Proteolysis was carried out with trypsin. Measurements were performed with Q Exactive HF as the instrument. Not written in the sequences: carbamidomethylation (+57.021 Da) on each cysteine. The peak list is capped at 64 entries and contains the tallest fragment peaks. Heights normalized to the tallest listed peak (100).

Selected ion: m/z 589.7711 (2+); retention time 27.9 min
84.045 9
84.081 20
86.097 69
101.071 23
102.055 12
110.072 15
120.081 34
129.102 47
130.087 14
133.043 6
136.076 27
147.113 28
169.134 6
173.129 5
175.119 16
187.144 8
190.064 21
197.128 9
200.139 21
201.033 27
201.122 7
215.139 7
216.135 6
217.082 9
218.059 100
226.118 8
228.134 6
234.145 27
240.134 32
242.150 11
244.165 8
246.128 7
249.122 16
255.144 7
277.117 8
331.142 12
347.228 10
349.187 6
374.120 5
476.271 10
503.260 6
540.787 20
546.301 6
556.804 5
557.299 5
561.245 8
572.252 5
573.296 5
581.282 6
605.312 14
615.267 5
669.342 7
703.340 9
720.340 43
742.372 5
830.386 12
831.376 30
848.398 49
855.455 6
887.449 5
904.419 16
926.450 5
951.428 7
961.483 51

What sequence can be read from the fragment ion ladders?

From precursor m/z 589.7711 and charge 2+, the neutral mass comes to 1177.528 Da.

y series, C-terminal end first, starting from the mass of water plus a proton (19.018):
y1 147.113: +128.095 = K
y2 234.145: +87.032 = S
y3 347.228: +113.083 = L/I
y4 476.271: +129.043 = E
y5 605.312: +129.041 = E
y6 720.340: +115.028 = D
y7 848.398: +128.058 = Q
y8 961.483: +113.085 = L/I
MH+ - last y ion: 217.05 = a gap that could be C(+57.02) + G

b ladder as read from the N-terminus, with a proton (1.007) as the base:
b2 218.059: +217.052 = a gap that could be C(+57.02) + G
b3 331.142: +113.083 = L/I

Sequence with mass gaps: {217.052}LQDEELSK. Read L as L or I.

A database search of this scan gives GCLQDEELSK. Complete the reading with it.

217.052: GC[Carbamidomethyl], 217.052 by calculation
Its calculated mass is 1177.529 Da, and the precursor gives 1177.528.

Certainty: almost certain, 99%
Peaks accounted for: y1 at 147.11, y2 at 234.15, y3 at 347.23, y4 at 476.27, y5 at 605.31, y6 at 720.34, y7 at 848.40, y8 at 961.48, b2 at 218.06, b3 at 331.14, y1-H2O at 129.10, y1-NH3 at 130.09, y2-H2O at 216.14, y7-H2O at 830.39, y7-NH3 at 831.38, a2 at 190.06, LS-CO internal at 173.13, LS internal at 201.12, LQ internal at 242.15, DEE internal at 374.12, imm. E-H2O at 84.05, imm. K-NH3 at 84.08, imm. L/I at 86.10, imm. Q at 101.07, imm. E at 102.06, imm. C(cam) at 133.04